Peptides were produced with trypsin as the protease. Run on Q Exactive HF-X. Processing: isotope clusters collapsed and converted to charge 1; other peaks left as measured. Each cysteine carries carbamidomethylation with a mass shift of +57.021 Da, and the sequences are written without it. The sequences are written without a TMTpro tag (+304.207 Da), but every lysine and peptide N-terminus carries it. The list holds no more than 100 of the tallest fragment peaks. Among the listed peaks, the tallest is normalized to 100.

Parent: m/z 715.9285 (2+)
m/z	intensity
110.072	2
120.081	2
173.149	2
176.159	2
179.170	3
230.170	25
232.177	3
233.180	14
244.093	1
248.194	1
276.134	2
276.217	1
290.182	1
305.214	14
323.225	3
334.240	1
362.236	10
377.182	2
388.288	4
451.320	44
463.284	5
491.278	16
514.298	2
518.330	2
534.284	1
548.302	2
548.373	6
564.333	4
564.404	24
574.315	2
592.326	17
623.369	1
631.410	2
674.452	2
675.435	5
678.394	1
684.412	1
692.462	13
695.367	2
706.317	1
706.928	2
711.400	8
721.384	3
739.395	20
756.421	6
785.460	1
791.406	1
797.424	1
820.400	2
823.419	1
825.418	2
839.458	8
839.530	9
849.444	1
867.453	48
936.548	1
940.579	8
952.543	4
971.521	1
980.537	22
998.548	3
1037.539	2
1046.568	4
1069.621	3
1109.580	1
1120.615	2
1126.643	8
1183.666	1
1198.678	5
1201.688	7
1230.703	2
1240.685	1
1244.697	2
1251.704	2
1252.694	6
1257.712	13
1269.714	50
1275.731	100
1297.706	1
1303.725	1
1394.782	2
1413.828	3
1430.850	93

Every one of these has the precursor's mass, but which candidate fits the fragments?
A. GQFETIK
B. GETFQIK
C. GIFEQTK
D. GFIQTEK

B (GETFQIK).

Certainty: firm, 99%
Fragment matches: 120.081 imm F, 305.214 intact tag, 334.240 a1, 362.236 b1, 377.182 internal TFQ, 451.320 y1, 463.284 a2, 491.278 b2, 564.333 a3, 564.404 y2, 574.315 b3-H2O, 592.326 b3, 674.452 y3-H2O, 675.435 y3-NH3, 692.462 y3, 706.928 prec-H2O^2+, 711.400 a4, 721.384 b4-H2O, 739.395 b4, 839.458 a5, 839.530 y4, 849.444 b5-H2O, 867.453 b5, 940.579 y5, 952.543 a6, 980.537 b6, 1069.621 y6, 1430.850 prec